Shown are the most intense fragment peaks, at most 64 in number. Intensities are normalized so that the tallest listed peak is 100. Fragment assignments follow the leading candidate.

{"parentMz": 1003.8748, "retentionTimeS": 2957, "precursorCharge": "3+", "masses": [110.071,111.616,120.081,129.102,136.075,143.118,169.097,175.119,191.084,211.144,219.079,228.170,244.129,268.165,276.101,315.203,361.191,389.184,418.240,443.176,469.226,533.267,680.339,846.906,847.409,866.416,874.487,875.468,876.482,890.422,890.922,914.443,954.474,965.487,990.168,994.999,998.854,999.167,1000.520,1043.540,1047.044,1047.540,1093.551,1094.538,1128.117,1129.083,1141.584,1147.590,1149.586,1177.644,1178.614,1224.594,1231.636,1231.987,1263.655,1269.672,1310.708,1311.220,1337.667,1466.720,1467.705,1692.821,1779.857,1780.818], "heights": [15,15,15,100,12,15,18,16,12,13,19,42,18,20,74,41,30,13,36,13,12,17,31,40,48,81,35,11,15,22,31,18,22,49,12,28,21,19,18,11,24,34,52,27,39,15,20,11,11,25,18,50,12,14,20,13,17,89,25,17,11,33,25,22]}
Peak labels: 876.482: y8; 1177.644: y22^2+; 1311.220: y25^2+; 219.079: b2; 276.101: b3; 389.184: b4; 129.102: y1-H2O; 191.084: a2; 361.191: a4; 110.071: immonium H; 136.075: immonium Y
Putative peptide: SMGIPAVVGLDQ(+0.98)ALLKVESHSPAILDGYK 45%
Observed mass: 3008.603 Da

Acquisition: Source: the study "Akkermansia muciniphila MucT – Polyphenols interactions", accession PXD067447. Sample: Akkermansia muciniphila ATCC BAA-835. Experimental condition: strain: MucT (ATCC BAA-835); material: cells; medium: basal medium; treatment: vehicle control; time: 21 h. Protease for the digest: trypsin. These are HCD spectra acquired on Orbitrap Exploris 480.